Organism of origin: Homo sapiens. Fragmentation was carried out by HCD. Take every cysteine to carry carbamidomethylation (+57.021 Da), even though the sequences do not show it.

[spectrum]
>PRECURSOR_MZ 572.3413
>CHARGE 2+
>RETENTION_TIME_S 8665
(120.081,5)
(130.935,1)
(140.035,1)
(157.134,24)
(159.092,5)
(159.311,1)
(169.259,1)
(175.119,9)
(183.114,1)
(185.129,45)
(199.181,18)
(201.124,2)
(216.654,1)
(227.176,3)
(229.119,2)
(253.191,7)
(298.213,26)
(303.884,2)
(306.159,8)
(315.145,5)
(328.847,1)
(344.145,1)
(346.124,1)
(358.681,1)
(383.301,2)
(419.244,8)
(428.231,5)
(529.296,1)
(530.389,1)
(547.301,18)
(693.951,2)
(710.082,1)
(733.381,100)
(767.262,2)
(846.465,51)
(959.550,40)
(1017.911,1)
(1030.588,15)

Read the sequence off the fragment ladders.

Precursor m/z = 572.3413, charge = 2+, neutral mass = 1142.668 Da.

Take water plus a proton (19.018) as the start and read the y series from the C-terminus:
y1 175.119: +156.101 = R
y2 306.159: +131.040 = M
y3 419.244: +113.085 = L/I
y4 547.301: +128.057 = Q
y5 733.381: +186.080 = W
y6 846.465: +113.084 = L/I
y7 959.550: +113.085 = L/I
y8 1030.588: +71.038 = A
Final y -> MH+: 113.09 = L/I

The b series is read from the N-terminus and starts from a proton (1.007):
b2 185.129: +184.122 = tentatively A + L/I, order unknown
b3 298.213: +113.084 = L/I

Peptide: LALIWQLMR | calculated mass: 1142.663 Da. The masses do not tell L from I, so that choice is not read from the ladders.

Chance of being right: 0.99
Peak annotations:
175.119 y1
306.159 y2
419.244 y3
547.301 y4
733.381 y5
846.465 y6
959.550 y7
1030.588 y8
185.129 b2
298.213 b3
358.681 y5-NH3²⁺
157.134 a2
199.181 internal-LI-CO
227.176 internal-LI
315.145 internal-WQ
428.231 internal-IWQ
159.092 imm. W